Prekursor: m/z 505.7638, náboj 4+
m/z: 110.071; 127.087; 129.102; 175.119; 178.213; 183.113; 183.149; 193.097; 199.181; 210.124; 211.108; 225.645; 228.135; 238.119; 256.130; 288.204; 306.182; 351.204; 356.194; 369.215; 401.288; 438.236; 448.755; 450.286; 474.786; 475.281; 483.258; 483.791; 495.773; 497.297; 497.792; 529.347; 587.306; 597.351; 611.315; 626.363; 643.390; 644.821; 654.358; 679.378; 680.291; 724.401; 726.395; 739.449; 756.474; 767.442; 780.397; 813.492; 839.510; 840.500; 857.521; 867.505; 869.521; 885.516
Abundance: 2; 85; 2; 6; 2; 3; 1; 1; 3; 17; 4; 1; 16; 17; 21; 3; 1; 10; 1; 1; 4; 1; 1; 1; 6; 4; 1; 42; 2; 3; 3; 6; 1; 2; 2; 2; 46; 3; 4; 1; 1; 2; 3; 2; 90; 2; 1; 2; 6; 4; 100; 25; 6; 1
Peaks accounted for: no assignments
Shortlist: no reliable match

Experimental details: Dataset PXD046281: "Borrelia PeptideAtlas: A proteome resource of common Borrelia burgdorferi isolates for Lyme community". The sample originates from Borreliella burgdorferi. Sample conditions: run type: fraction series; strain: B31-5A4; extract: total proteome, high pH reversed-phase fractionation; fraction: fraction 7.